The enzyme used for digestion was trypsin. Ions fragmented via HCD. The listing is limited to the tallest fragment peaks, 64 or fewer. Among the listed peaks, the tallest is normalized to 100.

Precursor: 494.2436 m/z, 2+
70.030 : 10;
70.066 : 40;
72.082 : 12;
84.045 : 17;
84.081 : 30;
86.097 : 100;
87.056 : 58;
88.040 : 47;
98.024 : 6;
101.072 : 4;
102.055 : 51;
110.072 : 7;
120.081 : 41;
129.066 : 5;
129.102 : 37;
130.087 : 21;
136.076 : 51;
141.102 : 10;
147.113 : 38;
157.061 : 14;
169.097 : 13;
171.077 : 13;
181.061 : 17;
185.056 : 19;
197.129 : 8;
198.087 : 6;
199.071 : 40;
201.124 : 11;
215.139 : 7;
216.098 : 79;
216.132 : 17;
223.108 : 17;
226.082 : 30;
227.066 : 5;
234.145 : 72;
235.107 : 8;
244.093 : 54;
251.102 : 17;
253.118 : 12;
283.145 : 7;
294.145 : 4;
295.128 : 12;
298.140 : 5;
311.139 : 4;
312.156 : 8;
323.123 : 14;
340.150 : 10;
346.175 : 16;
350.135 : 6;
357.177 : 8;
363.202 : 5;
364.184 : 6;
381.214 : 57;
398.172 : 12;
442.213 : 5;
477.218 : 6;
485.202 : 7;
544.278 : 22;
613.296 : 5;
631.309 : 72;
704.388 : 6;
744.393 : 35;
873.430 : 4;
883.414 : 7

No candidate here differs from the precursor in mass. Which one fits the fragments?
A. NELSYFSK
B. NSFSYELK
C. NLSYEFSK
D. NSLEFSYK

Option A, NELSYFSK. The b and y ion matches total 9 for A, 2 for B, 4 for C and 3 for D.

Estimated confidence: almost certain
Peak identities:
mz,ion
84.045,imm. E-18
84.081,imm. K-17
86.097,imm. L/I
87.056,a1
102.055,imm. E
120.081,imm. F
129.102,y1-18
130.087,y1-17
136.076,imm. Y
147.113,y1
201.124,internal LS
216.098,a2
216.132,y2-18
223.108,internal SY-28
226.082,b2-18
227.066,b2-17
234.145,y2
235.107,internal FS
244.093,b2
251.102,internal SY
283.145,internal YF-28
311.139,internal YF
340.150,b3-17
357.177,b3
363.202,y3-18
364.184,y3-17
381.214,y3
398.172,internal SYF
485.202,internal SYFS
544.278,y4
613.296,y5-18
631.309,y5
744.393,y6
873.430,y7